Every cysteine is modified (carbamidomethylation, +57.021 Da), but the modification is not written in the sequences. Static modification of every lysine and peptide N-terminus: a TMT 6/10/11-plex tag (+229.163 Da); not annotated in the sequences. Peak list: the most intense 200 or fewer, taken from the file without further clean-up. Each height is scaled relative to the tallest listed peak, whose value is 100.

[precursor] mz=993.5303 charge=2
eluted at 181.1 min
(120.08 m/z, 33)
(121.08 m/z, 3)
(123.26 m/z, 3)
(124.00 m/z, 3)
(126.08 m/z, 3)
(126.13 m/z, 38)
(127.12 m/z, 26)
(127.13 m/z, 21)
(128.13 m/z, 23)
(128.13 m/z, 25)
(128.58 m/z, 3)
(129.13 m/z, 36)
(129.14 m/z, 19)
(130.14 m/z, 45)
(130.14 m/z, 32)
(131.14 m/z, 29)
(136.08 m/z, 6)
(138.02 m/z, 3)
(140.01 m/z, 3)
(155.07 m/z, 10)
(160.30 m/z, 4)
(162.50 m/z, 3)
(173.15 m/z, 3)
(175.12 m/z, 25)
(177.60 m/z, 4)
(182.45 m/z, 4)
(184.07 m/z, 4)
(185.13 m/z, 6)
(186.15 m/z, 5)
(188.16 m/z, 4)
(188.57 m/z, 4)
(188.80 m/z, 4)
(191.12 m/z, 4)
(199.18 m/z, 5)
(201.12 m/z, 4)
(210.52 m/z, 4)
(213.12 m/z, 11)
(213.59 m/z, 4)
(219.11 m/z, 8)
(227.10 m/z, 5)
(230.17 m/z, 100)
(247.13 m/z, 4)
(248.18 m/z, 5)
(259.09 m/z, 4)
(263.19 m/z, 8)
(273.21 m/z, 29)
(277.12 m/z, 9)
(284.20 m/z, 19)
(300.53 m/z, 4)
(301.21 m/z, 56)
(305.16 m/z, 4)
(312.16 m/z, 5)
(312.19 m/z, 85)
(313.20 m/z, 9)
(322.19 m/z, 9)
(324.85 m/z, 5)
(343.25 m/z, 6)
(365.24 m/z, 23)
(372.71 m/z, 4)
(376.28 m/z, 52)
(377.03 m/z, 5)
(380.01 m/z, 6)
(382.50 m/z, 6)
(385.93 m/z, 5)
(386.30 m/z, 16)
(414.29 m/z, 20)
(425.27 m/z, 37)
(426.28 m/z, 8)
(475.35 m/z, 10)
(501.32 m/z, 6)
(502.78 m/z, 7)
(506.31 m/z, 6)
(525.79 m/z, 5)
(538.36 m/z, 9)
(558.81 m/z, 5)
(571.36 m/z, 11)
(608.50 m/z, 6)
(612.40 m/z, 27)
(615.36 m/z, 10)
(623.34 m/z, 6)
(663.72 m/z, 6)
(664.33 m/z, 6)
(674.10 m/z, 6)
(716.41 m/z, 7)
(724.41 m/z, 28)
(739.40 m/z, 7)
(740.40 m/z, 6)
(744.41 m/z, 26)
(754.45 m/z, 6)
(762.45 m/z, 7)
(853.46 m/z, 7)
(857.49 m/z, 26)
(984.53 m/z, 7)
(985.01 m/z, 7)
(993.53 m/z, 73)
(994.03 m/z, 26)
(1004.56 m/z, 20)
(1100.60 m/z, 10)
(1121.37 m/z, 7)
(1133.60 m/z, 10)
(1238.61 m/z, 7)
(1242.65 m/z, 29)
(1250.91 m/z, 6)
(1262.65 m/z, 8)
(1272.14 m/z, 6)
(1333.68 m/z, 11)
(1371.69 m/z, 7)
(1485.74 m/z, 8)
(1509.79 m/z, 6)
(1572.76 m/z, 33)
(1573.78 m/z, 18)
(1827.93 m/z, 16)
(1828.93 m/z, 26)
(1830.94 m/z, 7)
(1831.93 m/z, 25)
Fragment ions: Imm-F (120.08), Imm-F iso1 (121.08), reporter (126.13), reporter (127.12), reporter (127.13), reporter (128.13), reporter (128.13), reporter (129.13), reporter (129.14), reporter (130.14), reporter (130.14), reporter (131.14), y1 (175.12), whole tag (230.17), a1 (273.21), b1 (301.21), y2-NH3 (305.16), y2 (322.19), a2 (386.30), b2 (414.29), b3 (501.32), b4 (615.36), a5 (716.41), y6 (724.41), b5 (744.41), y7 (853.46), b6 (857.49), p-H2O++ (984.53), p-NH3++ (985.01), p++ (993.53), p++ iso1 (994.03), b7 (1004.56), b8 (1133.60), y10 (1242.65), b9 (1262.65), b10 (1333.68), y11 (1371.69), y12 (1485.74), y13 (1572.76)
Ranking:
* AISNELFEEAFAIFR | 0.99
Elemental formula: C90[13C]4H141N20[15N]O26
Theoretical neutral mass: 1985.0461 Da
Error: -0.0 ppm
Share of listed intensity explained: 57%
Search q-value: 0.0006
Source protein: Clathrin heavy chain 1 (CLTC, Q00610)
Measured neutral mass: 1985.046 Da
Peptide ends: one end was not made by the enzyme

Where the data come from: Material from Homo sapiens was analysed. Protein digestion was performed with trypsin. Fragment spectra were generated by HCD and measured on Q Exactive.